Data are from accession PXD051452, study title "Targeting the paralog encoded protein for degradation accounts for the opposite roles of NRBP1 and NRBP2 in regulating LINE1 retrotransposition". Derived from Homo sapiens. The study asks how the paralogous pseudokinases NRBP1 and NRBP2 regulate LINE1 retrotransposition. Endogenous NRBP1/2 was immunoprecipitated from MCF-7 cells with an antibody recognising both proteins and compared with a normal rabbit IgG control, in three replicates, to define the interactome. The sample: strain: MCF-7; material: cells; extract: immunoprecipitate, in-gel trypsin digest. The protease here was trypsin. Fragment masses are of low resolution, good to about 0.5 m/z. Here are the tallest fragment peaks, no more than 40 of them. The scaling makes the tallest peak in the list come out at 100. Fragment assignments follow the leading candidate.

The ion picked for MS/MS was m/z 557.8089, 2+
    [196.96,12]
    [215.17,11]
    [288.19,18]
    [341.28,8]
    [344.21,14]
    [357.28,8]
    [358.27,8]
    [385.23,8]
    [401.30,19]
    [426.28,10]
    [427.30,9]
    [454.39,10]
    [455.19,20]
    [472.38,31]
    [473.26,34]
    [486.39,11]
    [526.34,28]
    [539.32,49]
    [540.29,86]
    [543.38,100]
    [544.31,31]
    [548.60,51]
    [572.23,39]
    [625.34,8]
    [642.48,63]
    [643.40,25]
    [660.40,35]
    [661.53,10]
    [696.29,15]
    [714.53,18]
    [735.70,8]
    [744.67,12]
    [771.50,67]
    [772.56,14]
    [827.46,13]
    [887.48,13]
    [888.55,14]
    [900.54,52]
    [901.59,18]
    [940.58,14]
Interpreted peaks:
288.19	y2 +IR
401.30	y3 +L
472.38	y4 +A
543.38	y5 +A
642.48	y6 +V
771.50	y7 +E
900.54	y8 +E
486.39	y9^2+ +A
215.17	b2 +[+42.0106]-TA
344.21	b3 +E
473.26	b4 +E
572.23	b5 +V
827.46	b8 +AAL
940.58	b9 +I
454.39	y4-18
526.34	y5-17
455.19	b4-18
625.34	b6-18
696.29	b7-18
548.60	prec-18^2+
544.31	y5 13C
772.56	y7 13C
901.59	y8 13C
Proposed peptides:
1. [+42.0106]-TAEEVAALIR [0.85]
Formula: C48H83N13O17 | Precursor mass error: +0.2 ppm | Share of listed intensity explained: 67% | Cleavages seen: 9 of 9 | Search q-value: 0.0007 | Source protein: Pre-mRNA-processing-splicing factor 8 (PRPF8, Q6P2Q9) | Residues: 1841-1850 | Organism: Homo sapiens | Order not shown by the fragments: none